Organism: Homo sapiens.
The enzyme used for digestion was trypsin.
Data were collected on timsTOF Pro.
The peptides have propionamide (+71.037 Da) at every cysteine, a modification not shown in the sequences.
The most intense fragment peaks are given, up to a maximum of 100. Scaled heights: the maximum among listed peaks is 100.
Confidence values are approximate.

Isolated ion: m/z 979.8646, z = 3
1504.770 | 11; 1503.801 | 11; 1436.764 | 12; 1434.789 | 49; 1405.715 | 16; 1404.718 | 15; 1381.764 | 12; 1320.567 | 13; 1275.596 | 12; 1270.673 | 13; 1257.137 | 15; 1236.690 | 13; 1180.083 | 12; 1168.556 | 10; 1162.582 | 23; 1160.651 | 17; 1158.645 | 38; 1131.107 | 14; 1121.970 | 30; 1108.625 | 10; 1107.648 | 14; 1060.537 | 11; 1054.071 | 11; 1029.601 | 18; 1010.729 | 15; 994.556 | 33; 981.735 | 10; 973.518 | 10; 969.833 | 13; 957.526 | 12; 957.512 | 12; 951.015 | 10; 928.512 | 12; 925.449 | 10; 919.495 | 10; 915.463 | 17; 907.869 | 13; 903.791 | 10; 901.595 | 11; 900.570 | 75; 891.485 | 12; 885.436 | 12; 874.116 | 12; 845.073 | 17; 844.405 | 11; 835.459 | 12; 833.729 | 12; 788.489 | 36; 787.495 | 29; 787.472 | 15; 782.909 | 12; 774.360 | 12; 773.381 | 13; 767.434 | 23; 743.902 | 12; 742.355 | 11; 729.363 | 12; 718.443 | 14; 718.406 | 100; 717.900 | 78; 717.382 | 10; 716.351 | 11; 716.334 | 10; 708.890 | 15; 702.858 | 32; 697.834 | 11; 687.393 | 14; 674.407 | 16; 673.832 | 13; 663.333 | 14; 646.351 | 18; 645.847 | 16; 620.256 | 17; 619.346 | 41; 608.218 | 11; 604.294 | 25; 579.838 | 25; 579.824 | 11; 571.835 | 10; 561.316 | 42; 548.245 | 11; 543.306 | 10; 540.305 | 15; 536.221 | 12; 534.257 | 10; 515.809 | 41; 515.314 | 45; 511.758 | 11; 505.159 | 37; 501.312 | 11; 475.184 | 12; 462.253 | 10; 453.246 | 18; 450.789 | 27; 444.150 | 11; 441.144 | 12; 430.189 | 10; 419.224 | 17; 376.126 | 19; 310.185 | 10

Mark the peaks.
619.346: y5
718.406: y6
994.556: y8
1107.648: y9
1236.690: y10
1434.789: y12
717.900: y12++
767.434: y13++
462.253: b4
561.316: b5
674.407: b6
787.472: b7
900.570: b8
450.789: b8++
1029.601: b9
515.314: b9++
1158.645: b10
579.824: b10++
1404.718: b12
702.858: b12++
1503.801: b13
708.890: y12-H2O++
543.306: b5-H2O
475.184: EMDV internal
505.159: EEMD internal
604.294: PTELY internal
717.382: PTELYL internal
1405.715: b12 isotope

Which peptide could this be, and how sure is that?
HPNIVLLIEEMDVPTELYLVMELVK (99%)

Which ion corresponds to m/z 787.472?
m/z 787.472 is due to b7, that is, the first 7 residues (HPNIVLL), charge 1+.

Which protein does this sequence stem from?
Serine/threonine-protein kinase DCLK1 (DCLK1, O15075), residues 445 to 469.